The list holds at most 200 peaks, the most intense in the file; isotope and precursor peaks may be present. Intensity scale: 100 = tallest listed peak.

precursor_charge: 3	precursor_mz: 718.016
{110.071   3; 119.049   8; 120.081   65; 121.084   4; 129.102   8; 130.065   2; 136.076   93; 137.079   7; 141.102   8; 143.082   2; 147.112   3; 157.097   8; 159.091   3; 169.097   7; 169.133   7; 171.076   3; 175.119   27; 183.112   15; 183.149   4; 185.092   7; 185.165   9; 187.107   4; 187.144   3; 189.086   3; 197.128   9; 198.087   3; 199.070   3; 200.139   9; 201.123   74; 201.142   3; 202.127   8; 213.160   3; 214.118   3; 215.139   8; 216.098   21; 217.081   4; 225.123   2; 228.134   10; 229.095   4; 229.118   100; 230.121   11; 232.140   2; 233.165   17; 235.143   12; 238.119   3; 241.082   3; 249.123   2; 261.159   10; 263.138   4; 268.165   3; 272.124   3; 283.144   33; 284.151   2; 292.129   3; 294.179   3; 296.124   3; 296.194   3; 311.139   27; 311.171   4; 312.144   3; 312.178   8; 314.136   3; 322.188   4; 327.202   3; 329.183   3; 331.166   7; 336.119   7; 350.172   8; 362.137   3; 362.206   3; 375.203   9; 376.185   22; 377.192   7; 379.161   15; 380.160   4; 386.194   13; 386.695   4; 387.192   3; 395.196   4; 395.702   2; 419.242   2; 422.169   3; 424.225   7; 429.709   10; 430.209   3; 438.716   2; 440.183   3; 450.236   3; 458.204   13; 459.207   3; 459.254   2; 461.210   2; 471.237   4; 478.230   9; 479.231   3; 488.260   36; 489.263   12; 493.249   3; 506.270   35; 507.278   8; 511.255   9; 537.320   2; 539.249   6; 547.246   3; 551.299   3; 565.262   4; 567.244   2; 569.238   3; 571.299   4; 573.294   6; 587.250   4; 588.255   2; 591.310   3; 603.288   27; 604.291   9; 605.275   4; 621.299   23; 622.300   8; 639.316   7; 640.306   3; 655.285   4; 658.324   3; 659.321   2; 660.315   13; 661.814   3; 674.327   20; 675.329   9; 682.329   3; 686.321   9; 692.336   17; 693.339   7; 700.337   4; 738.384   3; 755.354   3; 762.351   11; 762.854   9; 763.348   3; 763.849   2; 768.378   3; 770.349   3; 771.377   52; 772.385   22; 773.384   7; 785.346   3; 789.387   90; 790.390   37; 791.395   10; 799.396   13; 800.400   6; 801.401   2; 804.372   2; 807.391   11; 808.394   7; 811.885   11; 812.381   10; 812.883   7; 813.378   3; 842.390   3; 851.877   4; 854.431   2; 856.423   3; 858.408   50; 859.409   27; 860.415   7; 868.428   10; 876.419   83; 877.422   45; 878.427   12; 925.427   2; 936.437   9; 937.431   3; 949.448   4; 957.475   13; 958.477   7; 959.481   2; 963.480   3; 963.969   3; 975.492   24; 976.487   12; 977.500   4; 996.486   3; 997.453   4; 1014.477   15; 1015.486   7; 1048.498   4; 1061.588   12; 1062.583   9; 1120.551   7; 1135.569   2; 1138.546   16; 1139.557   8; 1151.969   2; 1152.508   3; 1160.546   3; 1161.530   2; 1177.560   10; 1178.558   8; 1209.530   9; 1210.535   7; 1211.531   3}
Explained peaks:
229.12 b2
136.08 imm(Y)
789.39 y7
876.42 y8
201.12 a2
120.08 imm(F)
771.38 y7-18
858.41 y8-18
877.42 y8 iso1
790.39 y7 iso1
488.26 y4-18
506.27 y4
283.14 int. FY-28
175.12 y1
603.29 y5-18
311.14 int. FY
859.41 y8-18 iso1
975.49 y9
621.30 y5
376.19 b3
772.39 y7-18 iso1
216.10 int. SQ
674.33 y6-18
233.17 int. FL-28
692.34 y6
1138.55 y10
1014.48 b8
379.16 int. SQY
458.20 int. FYF
957.48 y9-18
386.19 y7-18^2+
799.40 b6
878.43 y8 iso2
976.49 y9 iso1
489.26 y4-18 iso1
235.14 int. YV-28
807.39 y14^2+
230.12 b2 iso1
1177.56 b9
868.43 b7-18
261.16 int. FL
429.71 y8-18^2+
791.40 y7 iso2
686.32 b5
511.26 a4
604.29 y5-18 iso1
478.23 int. SQYV
675.33 y6-18 iso1
202.13 a2 iso1
1139.56 y10 iso1
141.10 int. PA-28
350.17 int. YVS
157.10 int. SP-28
507.28 y4 iso1
622.30 y5 iso1
1178.56 b9 iso1
958.48 y9-18 iso1
169.10 int. PA
185.09 int. SP
693.34 y6 iso1
860.42 y8-18 iso2
137.08 imm(Y) iso1
377.19 b3 iso1
773.38 y7-18 iso2
424.23 int. YFL
1015.49 b8 iso1
1120.55 y10-18
800.40 b6 iso1
539.25 b4
311.17 int. LSQ-18
322.19 y2
386.70 y7-18^2+ iso1
587.25 int. EFYF
395.20 y7^2+
187.11 int. VS
121.08 imm(F) iso1
263.14 int. YV
997.45 b8-17
658.32 a5
1160.55 b9-17
996.49 b8-18
430.21 y8-18^2+ iso1
479.23 int. SQYV iso1
440.18 int. EFY
292.13 int. QY
459.21 int. FYF iso1
329.18 int. LSQ
422.17 int. EFY-18
312.14 int. FY iso1
198.09 int. SQ-18
419.24 y3
959.48 y9-18 iso2
588.26 int. EFYF iso1
801.40 b6 iso2
438.72 y8^2+
Suggested sequence: VEFYFLSQYVSPADSPFR
Probability: 99%
Close rivals: none
Share of listed intensity explained: 77%
Bond coverage: 15 of 17
Protein match: Transferrin receptor protein 2 (TFR2, Q9UP52)
Neutral mass: 2151.026 Da
Stretches of unproven order: V1-E2, S7-Q8

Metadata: The sample was obtained from Homo sapiens. Digestion of the proteins employed trypsin. Fragmentation used: HCD.